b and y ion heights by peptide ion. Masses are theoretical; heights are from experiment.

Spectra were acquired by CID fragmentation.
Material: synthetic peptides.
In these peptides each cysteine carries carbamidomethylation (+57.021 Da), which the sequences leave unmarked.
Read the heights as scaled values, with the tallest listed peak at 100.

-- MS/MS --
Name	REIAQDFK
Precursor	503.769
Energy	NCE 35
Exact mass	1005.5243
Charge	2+
Product m/z | Intensity | Ion
:-: | :-: | :-:
147.113 | 2 | y1
294.181 | 64 | y2
399.235 | 2 | b3
409.208 | 2 | y3
470.272 | 2 | b4
598.331 | 3 | b5
608.304 | 1 | y5
713.358 | 100 | b6
860.426 | 9 | b7

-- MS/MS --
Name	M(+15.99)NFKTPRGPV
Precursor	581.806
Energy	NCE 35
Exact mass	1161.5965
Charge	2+
Product m/z | Intensity | Ion
:-: | :-: | :-:
215.139 | 7 | y2
262.086 | 24 | b2
368.178 | 7 | b6++
409.154 | 41 | b3
428.262 | 7 | y4
446.229 | 14 | b7++
451.266 | 14 | y8++
474.740 | 3 | b8++
508.288 | 10 | y9++
523.266 | 17 | b9++
525.314 | 100 | y5
537.249 | 10 | b4
626.362 | 83 | y6
638.297 | 24 | b5
754.457 | 52 | y7
891.451 | 3 | b7
901.525 | 21 | y8

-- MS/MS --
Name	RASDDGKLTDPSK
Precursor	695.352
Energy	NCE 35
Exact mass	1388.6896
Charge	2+
Product m/z | Intensity | Ion
:-: | :-: | :-:
234.145 | 5 | y2
331.198 | 45 | y3
430.204 | 13 | b4
446.225 | 1 | y4
530.257 | 3 | b10++
545.231 | 29 | b5
547.272 | 3 | y5
622.299 | 12 | b12++
660.356 | 6 | y6
730.348 | 4 | b7
843.432 | 3 | b8
845.473 | 19 | y8
944.480 | 4 | b9
960.500 | 14 | y9
1059.506 | 100 | b10

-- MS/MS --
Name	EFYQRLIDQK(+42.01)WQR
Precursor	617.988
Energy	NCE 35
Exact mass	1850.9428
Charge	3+
Product m/z | Intensity | Ion
:-: | :-: | :-:
175.119 | 3 | y1
245.132 | 6 | y3++
277.118 | 4 | b2
303.178 | 29 | y2
330.185 | 9 | y4++
362.674 | 2 | b5++
394.214 | 21 | y5++
419.216 | 3 | b6++
440.182 | 7 | b3
451.728 | 47 | y6++
475.758 | 15 | b7++
489.257 | 100 | y3
508.270 | 14 | y7++
533.272 | 13 | b8++
564.812 | 14 | y8++
568.240 | 8 | b4
597.301 | 8 | b9++
642.862 | 39 | y9++
659.362 | 44 | y4
682.354 | 15 | b10++
706.891 | 36 | y10++
724.341 | 2 | b5
775.394 | 16 | b11++
787.421 | 25 | y5
788.423 | 36 | y11++
837.425 | 6 | b6
839.423 | 11 | b12++
902.448 | 100 | y6
950.509 | 6 | b7
1015.532 | 8 | y7
1065.536 | 3 | b8
1193.595 | 2 | b9